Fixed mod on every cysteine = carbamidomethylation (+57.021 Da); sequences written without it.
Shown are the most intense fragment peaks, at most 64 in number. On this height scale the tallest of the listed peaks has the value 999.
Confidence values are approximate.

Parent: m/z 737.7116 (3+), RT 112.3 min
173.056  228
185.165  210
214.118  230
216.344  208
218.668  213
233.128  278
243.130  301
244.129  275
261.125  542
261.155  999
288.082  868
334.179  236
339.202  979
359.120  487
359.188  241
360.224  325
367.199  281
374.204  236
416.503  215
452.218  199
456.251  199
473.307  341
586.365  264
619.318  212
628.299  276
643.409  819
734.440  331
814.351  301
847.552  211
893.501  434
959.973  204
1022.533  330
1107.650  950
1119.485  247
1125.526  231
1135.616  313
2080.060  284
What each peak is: 261.155 [y2]; 360.224 [y3]; 473.307 [y4]; 643.409 [y6]; 893.501 [y8]; 1022.533 [y9]; 1135.616 [y10]; 173.056 [b2]; 288.082 [b3]; 359.120 [b4]; 814.351 [b9]; 244.129 [y2-NH3]; 214.118 [internal VN]
Best match: DGDAVDGIAYVIESYGLIVNK
Estimated probability: 99%
Mods: none; Molecular formula: C99H155N23O34; Theoretical neutral mass: 2210.1107 Da; Intensity explained: 44%; Bond coverage: 11 of 20; Neutral mass: 2210.113 Da

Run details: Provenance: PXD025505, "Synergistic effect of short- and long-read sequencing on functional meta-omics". Recorded for this sample: organism: human gut metagenome; material: feces; clinical group: healthy; extract: protein fraction from sequential DNA/RNA/protein extraction, in-gel tryptic digest. The protease used was trypsin. Acquired on Q Exactive HF.